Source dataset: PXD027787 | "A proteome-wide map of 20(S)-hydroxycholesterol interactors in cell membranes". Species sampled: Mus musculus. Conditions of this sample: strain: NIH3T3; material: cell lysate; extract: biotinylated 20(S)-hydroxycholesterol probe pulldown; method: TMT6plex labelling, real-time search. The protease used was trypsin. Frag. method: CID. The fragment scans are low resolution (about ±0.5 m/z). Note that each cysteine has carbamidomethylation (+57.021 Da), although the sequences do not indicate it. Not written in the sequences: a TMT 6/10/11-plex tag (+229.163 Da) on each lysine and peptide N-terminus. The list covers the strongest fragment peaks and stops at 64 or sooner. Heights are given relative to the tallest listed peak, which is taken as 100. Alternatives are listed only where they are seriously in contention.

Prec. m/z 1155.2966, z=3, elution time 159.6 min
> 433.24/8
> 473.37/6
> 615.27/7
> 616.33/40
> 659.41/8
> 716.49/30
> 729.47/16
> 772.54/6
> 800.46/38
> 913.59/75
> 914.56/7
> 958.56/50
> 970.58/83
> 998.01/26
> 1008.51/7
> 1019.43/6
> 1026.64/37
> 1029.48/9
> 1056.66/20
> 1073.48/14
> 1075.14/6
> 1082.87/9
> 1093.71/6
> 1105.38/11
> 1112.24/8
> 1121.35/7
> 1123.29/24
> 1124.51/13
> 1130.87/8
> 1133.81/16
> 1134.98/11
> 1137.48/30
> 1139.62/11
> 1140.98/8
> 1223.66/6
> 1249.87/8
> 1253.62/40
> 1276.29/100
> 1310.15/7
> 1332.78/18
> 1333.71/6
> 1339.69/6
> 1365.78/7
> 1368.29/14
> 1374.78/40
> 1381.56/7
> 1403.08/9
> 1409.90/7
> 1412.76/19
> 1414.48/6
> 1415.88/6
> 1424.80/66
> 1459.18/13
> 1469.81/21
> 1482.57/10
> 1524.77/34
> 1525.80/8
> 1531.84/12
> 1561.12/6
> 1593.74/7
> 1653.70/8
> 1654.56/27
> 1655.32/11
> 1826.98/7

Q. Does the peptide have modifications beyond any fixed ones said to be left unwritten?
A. None to report.

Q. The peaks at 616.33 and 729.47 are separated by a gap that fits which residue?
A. Difference 113.14, in line with leucine or isoleucine (L/I) (residue mass 113.08).

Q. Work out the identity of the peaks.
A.
433.24	y2 +GK
659.41	y4 +PE
716.49	y5 +G
958.56	y7 +IE
1073.48	y8 +D
1412.76	y11 +PEI
1469.81	y12 +G
1826.98	y13 +K
970.58	y14^2+ +L
1056.66	y16^2+ +GD
1121.35	y17^2+ +E
1276.29	y20^2+ +PNV
1332.78	y21^2+ +L
1368.29	y22^2+ +A
1424.80	y23^2+ +L
1482.57	y24^2+ +D
1531.84	y25^2+ +V
616.33	b4
729.47	b5 +L
800.46	b6 +A
913.59	b7 +L
1223.66	b10 +PNV
1409.90	b12 +EG
1524.77	b13 +D
998.01	b15^2+ +LK
1026.64	b16^2+ +G
1075.14	b17^2+ +P
1139.62	b18^2+ +E
1253.62	b20^2+ +ID
1310.15	b21^2+ +I
1374.78	b22^2+ +E
1403.08	b23^2+ +G
1112.24	y17-H2O^2+
1415.88	y23-H2O^2+
1130.87	b18-H2O^2+
1365.78	b22-H2O^2+
473.37	a3
772.54	a6
914.56	b7 13C
1525.80	b13 13C

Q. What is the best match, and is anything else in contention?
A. GDVDLALPNVEGDLKGPEIDIEGPEGK, 0.99

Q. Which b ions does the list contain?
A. b4, b5, b6, b7, b10, b12, b13, b15, b16, b17, b18, b20, b21, b22 and b23.

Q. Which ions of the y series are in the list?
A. y2, y4, y5, y7, y8, y11, y12, y13, y14, y16, y17, y20, y21, y22, y23, y24 and y25.

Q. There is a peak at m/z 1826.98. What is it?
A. m/z 1826.98, ion y13, the last 13 residues (KGPEIDIEGPEGK), charge 1+.